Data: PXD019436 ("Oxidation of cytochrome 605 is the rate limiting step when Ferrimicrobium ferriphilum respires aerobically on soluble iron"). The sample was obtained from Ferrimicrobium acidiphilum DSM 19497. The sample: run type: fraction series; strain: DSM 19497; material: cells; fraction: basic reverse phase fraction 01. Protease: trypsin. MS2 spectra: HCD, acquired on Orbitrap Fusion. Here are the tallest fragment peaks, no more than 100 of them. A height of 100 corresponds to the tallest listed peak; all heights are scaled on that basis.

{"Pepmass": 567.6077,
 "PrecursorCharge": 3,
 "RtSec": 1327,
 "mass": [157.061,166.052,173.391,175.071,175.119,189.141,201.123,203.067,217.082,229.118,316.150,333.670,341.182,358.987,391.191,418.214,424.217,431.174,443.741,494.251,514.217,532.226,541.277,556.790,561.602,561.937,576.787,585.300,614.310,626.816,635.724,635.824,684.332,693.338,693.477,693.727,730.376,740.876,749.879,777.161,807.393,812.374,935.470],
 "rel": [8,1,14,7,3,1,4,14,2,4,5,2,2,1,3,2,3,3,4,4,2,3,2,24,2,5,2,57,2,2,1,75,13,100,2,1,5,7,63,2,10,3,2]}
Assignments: a2 (175.07), y1 (175.12), DL-CO internal (201.12), b2 (203.07), DT internal (217.08), DL internal (229.12), b3 (316.15), y3 (391.19), b4 (431.17), y7^2 (443.74), b5-H2O (514.22), b5 (532.23), y9^2 (556.79), precursor-H2O^3 (561.60), precursor-NH3^3 (561.94), y10-NH3^2 (576.79), y10^2 (585.30), y11-H2O^2 (626.82), y11^2 (635.82), y12-H2O^2 (684.33), y12^2 (693.34), y6 (730.38), y13-H2O^2 (740.88), y13^2 (749.88), y14^2 (807.39)
Candidate sequences:
#1 SDLDTGPERPLESER, 0.99
Modifications: none
Monoisotopic mass: 1699.8013 Da
Precursor error: -0.0 ppm
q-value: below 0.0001
Protein match: Acrylyl-CoA reductase AcuI (acuI, A0A0D8FSF4)
Neutral mass: 1699.801 Da
Residues the ladder does not order: P7-E8, P10-E12, S13-E14